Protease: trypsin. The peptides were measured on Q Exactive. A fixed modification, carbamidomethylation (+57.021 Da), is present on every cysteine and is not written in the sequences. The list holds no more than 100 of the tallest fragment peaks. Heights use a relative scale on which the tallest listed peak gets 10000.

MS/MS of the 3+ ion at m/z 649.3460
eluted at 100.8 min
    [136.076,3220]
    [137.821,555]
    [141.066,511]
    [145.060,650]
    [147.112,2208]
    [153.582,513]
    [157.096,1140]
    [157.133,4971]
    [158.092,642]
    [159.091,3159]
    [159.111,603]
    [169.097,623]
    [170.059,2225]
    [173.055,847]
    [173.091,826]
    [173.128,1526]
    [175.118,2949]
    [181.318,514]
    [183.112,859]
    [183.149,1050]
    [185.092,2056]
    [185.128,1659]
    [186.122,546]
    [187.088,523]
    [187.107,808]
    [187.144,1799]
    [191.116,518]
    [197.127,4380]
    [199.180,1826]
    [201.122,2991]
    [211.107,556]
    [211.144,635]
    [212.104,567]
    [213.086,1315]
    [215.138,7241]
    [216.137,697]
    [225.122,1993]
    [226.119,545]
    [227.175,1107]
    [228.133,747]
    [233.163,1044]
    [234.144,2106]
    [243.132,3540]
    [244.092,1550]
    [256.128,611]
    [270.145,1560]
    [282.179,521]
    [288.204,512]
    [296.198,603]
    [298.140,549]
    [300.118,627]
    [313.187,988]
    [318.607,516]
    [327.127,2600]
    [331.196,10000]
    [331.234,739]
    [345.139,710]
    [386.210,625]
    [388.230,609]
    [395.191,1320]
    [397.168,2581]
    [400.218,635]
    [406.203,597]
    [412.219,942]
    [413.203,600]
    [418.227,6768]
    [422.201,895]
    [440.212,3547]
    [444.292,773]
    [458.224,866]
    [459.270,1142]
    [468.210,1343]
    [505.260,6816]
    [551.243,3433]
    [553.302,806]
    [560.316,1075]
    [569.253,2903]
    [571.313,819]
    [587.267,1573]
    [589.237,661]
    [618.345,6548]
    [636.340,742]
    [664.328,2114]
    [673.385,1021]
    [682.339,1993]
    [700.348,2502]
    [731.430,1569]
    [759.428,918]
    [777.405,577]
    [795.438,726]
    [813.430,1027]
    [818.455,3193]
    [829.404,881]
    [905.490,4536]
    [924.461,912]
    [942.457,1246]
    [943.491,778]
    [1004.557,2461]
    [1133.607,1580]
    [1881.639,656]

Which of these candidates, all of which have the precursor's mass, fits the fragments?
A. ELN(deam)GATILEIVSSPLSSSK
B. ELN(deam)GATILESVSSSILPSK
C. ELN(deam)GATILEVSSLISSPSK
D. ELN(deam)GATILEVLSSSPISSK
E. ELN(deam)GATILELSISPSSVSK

Final answer: C, ELN(deam)GATILEVSSLISSPSK. In terms of matched b and y ions, the counts are 9 for A, 12 for B, 15 for C, 10 for D and 8 for E.

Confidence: fairly confident, 95%
Assigned peaks: 331.196 (y3) | 215.138 (a2) | 505.260 (y5) | 418.227 (y4) | 618.345 (y6) | 905.490 (y9) | 243.132 (b2) | 818.455 (y8) | 201.122 (int. SL) | 569.253 (b6-H2O) | 397.168 (b4-H2O) | 700.348 (b7) | 1004.557 (y10) | 147.112 (y1) | 234.144 (y2) | 185.092 (int. SP) | 225.122 (b2-H2O) | 682.339 (b7-H2O) | 199.180 (int. IL-CO) | 1133.607 (y11) | 587.267 (b6) | 731.430 (y7) | 244.092 (int. N(deam)GA) | 173.128 (int. SL-CO) | 468.210 (b5-H2O) | 157.096 (y3-H2O++) | 227.175 (int. IL) | 813.430 (b8) | 313.187 (y3-H2O) | 924.461 (b9-H2O) | 183.112 (int. SL-H2O) | 173.055 (int. N(deam)G) | 173.091 (int. AT) | 187.107 (int. VS) | 345.139 (int. N(deam)GAT) | 145.060 (int. N(deam)G-CO) | 400.218 (y4-H2O) | 169.097 (int. VS-H2O) | 159.111 (int. VS-CO)